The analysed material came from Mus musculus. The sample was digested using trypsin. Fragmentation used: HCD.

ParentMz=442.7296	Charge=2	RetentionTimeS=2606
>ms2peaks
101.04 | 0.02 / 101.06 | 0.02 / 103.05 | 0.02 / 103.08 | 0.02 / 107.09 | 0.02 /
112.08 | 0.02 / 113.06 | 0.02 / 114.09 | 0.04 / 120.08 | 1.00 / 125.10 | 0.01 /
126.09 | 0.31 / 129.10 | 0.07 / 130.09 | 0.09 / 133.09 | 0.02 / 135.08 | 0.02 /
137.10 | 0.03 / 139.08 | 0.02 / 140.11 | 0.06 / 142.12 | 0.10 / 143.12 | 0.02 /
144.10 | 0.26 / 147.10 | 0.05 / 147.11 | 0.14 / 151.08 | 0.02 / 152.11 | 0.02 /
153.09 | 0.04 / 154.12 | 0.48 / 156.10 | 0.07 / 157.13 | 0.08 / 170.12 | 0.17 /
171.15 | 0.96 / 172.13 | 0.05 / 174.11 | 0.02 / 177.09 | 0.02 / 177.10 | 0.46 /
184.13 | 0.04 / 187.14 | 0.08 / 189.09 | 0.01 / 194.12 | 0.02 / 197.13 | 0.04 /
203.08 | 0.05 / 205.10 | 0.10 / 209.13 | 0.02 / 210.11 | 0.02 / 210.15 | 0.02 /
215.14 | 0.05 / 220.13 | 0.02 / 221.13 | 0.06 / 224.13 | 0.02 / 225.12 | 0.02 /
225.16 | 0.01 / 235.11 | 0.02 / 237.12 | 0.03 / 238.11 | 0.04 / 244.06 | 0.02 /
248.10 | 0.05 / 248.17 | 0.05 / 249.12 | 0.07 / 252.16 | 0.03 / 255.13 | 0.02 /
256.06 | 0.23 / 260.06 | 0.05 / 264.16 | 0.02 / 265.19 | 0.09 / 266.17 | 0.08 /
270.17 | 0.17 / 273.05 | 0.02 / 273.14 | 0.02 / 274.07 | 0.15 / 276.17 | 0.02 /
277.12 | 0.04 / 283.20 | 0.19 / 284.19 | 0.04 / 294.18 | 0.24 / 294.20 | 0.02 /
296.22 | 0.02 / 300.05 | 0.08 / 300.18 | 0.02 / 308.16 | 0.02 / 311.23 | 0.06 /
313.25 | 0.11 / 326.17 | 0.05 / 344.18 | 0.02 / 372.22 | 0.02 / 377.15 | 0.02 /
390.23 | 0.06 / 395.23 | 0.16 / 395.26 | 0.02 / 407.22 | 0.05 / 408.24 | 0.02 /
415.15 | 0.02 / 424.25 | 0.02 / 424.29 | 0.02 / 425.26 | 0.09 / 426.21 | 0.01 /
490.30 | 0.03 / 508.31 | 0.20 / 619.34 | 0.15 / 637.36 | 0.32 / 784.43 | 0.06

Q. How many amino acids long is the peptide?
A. Its length is 7 residues.

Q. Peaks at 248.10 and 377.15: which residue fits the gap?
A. Spacing 129.05 -> glutamate (E), residue mass 129.04.

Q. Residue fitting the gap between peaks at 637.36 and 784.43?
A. The interval measures 147.07 and matches phenylalanine (F), residue mass 147.07.

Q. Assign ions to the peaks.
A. imm. F (120.08); y5 (637.36); y2 (294.18); y4 (508.31); y3 (395.23); y5-H2O (619.34); y1 (147.11); y1-NH3 (130.09); y1-H2O (129.10); y6 (784.43); int ELT-H2O (326.17); b2 (248.10); y4-H2O (490.30); b1 (101.04); int ELT (344.18); y2-H2O (276.17); b3 (377.15)

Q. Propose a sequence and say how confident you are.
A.
1. (+43.01)-GFELTFK | 85%
2. none of these | 15%

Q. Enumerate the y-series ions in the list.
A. y1, y2, y3, y4, y5 and y6.

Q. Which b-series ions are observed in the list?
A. b1, b2 and b3.

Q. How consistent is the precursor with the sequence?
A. Calculated m/z: 442.7293; error: +0.8 ppm.